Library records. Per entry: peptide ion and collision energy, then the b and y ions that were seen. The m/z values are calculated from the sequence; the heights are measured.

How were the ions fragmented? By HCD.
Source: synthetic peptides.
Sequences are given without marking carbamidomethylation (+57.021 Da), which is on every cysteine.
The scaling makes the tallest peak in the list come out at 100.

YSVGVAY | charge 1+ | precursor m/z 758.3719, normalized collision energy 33
182.081 | 32 y1
251.103 | 77 b2
253.118 | 96 y2
350.171 | 13 b3
352.187 | 5 y3
407.193 | 100 b4
409.208 | 5 y4
506.261 | 12 b5
508.277 | 7 y5
577.298 | 9 b6

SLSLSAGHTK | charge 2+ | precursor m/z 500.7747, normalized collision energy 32
147.113 | 4 y1
201.123 | 50 b2
248.160 | 5 y2
288.155 | 24 b3
300.659 | 2 y6++
357.201 | 2 y7++
385.219 | 6 y3
400.717 | 8 y8++
442.241 | 10 y4
457.259 | 2 y9++
513.278 | 17 y5
600.310 | 71 y6
713.394 | 27 y7
800.426 | 100 y8

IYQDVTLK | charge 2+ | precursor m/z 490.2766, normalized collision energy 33
147.113 | 24 y1
260.197 | 18 y2
277.155 | 15 b2
352.203 | 1 y6++
361.245 | 46 y3
405.213 | 2 b3
433.735 | 7 y7++
460.313 | 30 y4
520.240 | 2 b4
575.340 | 43 y5
703.398 | 100 y6
720.356 | 3 b6
866.462 | 87 y7

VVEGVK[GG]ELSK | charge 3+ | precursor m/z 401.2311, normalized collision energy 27
147.113 | 44 y1
199.144 | 98 b2
234.145 | 100 y2
328.187 | 7 b3
347.229 | 51 y3
359.708 | 20 y5++
385.208 | 20 b4
409.243 | 37 y6++
437.753 | 32 y7++
476.271 | 94 y4
484.277 | 14 b5
502.275 | 28 y8++
551.809 | 27 y9++
718.409 | 71 y5
817.478 | 24 y6
855.457 | 1 b7
874.499 | 64 y7
1003.542 | 13 y8

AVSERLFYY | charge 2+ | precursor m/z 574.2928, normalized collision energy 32
171.113 | 14 b2
182.081 | 20 y1
258.145 | 1 b3
345.145 | 15 y2
543.289 | 8 b5
656.373 | 8 b6
761.398 | 5 y5
803.441 | 35 b7
890.441 | 6 y6
966.504 | 18 b8
977.473 | 100 y7
1076.541 | 2 y8

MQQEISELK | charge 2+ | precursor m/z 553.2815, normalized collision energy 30
147.113 | 39 y1
260.106 | 62 b2
260.197 | 44 y2
388.165 | 10 b3
389.239 | 5 y3
423.732 | 1 y7++
476.271 | 42 y4
487.761 | 5 y8++
589.356 | 28 y5
718.398 | 40 y6
846.457 | 100 y7
959.450 | 1 b8
974.515 | 18 y8